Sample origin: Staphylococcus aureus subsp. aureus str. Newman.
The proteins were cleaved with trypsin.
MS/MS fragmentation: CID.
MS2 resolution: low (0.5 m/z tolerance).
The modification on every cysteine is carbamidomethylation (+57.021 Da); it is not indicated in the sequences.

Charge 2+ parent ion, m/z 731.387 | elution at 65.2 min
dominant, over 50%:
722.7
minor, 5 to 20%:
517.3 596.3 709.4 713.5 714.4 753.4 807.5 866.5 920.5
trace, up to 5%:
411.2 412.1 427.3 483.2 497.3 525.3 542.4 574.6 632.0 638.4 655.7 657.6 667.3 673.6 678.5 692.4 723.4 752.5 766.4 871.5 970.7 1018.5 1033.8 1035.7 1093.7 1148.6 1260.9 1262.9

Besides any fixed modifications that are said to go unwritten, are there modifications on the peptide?
Yes. Modification entry: a heavy SILAC label on K8 and a heavy SILAC label on R12.

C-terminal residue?
Arginine (R)

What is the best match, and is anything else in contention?
QANDIIEK(+8.01)DLER(+10.01) (0.99)

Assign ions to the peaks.
y3 at 427.3, y5 at 678.5, y6 at 807.5, y8 at 1033.8, y8^2 at 517.3, y10^2 at 632.0, b4-H2O at 411.2, b4-NH3 at 412.1, b7-H2O at 766.4, b9-NH3 at 1018.5, y7 or b8 at 920.5, prec-H2O^2 at 722.7

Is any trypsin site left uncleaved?
None.